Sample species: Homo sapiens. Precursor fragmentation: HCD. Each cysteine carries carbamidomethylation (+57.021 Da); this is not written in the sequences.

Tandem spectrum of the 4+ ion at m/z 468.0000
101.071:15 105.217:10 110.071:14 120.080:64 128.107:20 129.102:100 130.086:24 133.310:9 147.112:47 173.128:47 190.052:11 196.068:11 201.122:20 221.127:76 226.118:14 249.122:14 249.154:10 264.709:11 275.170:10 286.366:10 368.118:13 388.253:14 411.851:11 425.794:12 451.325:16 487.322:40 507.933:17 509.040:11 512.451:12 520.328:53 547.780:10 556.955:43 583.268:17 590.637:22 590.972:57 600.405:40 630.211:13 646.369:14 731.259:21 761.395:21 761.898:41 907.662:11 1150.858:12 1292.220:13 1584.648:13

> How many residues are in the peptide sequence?
Its length is 16 residues.

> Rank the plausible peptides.
VTFDDHDPVDKIVLQK
Conf.: high

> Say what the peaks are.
{"101.071": "Q immonium", "110.071": "H immonium", "120.080": "F immonium", "129.102": "y1-H2O", "130.086": "y1-NH3", "147.112": "y1", "173.128": "a2", "201.122": "b2", "221.127": "internal TF-CO", "249.122": "internal TF", "275.170": "y2", "368.118": "internal DDH", "388.253": "y3", "487.322": "y4", "507.933": "y13+++", "520.328": "y9++", "556.955": "y14+++", "590.637": "y15+++", "600.405": "y5", "646.369": "y11++", "761.395": "y13++"}